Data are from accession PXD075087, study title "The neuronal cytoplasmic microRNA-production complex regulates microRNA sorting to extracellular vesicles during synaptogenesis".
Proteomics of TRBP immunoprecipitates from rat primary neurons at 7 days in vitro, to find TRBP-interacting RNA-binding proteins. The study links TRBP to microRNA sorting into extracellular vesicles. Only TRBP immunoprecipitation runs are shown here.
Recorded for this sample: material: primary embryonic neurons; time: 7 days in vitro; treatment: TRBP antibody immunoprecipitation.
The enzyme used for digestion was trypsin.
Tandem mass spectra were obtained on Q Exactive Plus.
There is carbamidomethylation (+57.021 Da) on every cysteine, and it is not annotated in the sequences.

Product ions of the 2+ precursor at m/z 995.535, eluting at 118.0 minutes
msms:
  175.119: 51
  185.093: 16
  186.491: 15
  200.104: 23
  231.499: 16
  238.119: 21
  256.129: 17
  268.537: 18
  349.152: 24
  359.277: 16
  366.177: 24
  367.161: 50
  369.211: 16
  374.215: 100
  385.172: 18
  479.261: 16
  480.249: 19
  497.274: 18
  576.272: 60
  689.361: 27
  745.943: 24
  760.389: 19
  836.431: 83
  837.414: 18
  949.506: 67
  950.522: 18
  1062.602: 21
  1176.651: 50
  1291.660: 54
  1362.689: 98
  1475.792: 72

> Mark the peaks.
| m/z | ion |
|---|---|
| 175.119 | y1 |
| 200.104 | b2 |
| 374.215 | y3 |
| 385.172 | b4-NH3 |
| 497.274 | b5-H2O |
| 576.272 | y5 |
| 689.361 | y6 |
| 836.431 | y7 |
| 949.506 | y8 |
| 1062.602 | y9 |
| 1176.651 | y10 |
| 1291.660 | y11 |
| 1362.689 | y12 |
| 1475.792 | y13 |

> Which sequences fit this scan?
QATTIIADNIIFLSDQAR
Assignment confidence: confident, 99%
Other possibilities: n/a

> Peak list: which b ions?
b2.

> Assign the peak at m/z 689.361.
The m/z 689.361 peak is y6, meaning the last 6 residues (LSDQAR), charge 1+.